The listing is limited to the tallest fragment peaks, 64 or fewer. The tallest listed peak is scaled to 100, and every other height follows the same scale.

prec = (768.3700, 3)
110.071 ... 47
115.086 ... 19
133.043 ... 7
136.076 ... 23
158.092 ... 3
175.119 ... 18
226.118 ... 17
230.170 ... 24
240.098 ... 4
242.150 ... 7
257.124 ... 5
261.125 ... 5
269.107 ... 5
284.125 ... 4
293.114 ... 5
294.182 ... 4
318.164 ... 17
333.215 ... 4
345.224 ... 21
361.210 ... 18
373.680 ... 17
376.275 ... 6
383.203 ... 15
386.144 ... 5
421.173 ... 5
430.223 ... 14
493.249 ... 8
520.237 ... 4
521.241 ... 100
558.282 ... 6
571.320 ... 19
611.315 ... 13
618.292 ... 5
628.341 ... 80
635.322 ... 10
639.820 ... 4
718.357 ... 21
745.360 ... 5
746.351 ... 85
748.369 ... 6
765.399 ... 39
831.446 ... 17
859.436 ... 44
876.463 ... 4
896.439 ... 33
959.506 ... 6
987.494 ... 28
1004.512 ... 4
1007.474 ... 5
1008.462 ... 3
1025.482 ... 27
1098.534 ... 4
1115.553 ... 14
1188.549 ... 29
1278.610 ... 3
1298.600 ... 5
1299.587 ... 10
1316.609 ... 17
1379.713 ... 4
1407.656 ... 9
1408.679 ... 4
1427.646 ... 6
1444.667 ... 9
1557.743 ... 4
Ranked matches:
1) [TMT6plex]-MC[Carbamidomethyl]PQLQQYEMHGPEGLR, 99%
PTMs: a TMT 6/10/11-plex tag on the N-terminus and carbamidomethylation on C2
Monoisotopic mass: 2302.0860 Da
Peak labels: y(1) (175.12) | y(3) (345.22) | y(5) (571.32) | y(6) (628.34) | y(7) (765.40) | y(7)++ (383.20) | y(8) (896.44) | y(9) (1025.48) | y(10) (1188.55) | y(11) (1316.61) | y(12) (1444.67) | y(13) (1557.74) | b(1) (361.21) | b(2) (521.24) | b(3) (618.29) | b(4) (746.35) | b(5) (859.44) | b(6) (987.49) | b(7) (1115.55) | b(8) (1278.61) | b(9) (1407.66) | y(1)-NH3 (158.09) | y(6)-NH3 (611.32) | y(7)-NH3 (748.37) | y(9)-H2O (1007.47) | y(11)-H2O (1298.60) | y(11)-NH3 (1299.59) | y(12)-NH3 (1427.65) | b(7)-NH3 (1098.53) | a(1) (333.22) | a(2) (493.25) | a(4) (718.36) | a(5) (831.45) | a(6) (959.51) | internal PQ (226.12) | internal QL (242.15) | internal QQ (257.12) | internal MH (269.11) | internal GPE (284.13) | internal YE (293.11) | internal QYE (421.17) | immonium H (110.07) | immonium C(cam) (133.04) | immonium Y (136.08) | tag ion (230.17)

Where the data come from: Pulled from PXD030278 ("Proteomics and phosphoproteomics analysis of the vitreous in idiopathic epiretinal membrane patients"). Sample from Homo sapiens. Conditions of this sample: material: vitreous humor. The sample was digested using trypsin. Measured on Orbitrap Exploris 480 (HCD).